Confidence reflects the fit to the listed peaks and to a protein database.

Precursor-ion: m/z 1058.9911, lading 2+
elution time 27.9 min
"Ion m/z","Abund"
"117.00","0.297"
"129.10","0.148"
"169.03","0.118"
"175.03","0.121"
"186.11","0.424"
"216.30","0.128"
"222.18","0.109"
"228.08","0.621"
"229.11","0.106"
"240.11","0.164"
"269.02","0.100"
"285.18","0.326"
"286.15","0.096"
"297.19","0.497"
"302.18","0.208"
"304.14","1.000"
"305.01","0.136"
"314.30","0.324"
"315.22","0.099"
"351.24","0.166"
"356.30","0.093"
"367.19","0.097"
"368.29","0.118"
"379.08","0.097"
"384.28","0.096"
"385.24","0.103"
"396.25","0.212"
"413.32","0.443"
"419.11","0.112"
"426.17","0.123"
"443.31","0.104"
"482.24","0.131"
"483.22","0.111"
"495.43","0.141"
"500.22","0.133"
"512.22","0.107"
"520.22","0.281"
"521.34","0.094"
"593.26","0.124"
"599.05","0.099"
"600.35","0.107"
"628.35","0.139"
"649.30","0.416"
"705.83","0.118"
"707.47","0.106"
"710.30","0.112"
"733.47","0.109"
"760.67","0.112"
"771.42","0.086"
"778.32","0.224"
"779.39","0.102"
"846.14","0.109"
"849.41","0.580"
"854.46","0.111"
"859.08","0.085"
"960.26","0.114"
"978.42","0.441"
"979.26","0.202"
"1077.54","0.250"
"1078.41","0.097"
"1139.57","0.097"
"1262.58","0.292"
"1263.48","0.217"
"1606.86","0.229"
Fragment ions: 175.03: y1 | 228.08: b2 | 285.18: b3 | 304.14: y2 | 385.24: a4 | 396.25: b4-NH3 | 413.32: b4 | 419.11: y3 | 512.22: b5 | 520.22: y4 | 521.34: y4 isotope | 649.30: y5 | 710.30: b7-NH3 | 778.32: y6 | 779.39: y6 isotope | 849.41: y7 | 978.42: y8 | 979.26: y8 isotope | 1077.54: y9 | 1078.41: y9 isotope | 1139.57: b11 | 1262.58: y11 | 1263.48: y11 isotope
Candidates:
1. VQGQVSQQGQVEAEETDER [very strong, 99%]
Modified residues: none; Theoretical neutral mass: 2115.9669 Da; Precursor mass error: +0.4 ppm; Matched intensity: 52%; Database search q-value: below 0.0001; Precursor neutral mass: 2115.968 Da; Order taken from the database: V1-Q2, S6-Q8, G9-Q10

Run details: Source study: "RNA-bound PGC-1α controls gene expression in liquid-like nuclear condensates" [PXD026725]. Taxonomy: Mus musculus. Protease used: trypsin. Low-resolution MS/MS; allow 0.5 m/z on fragment masses.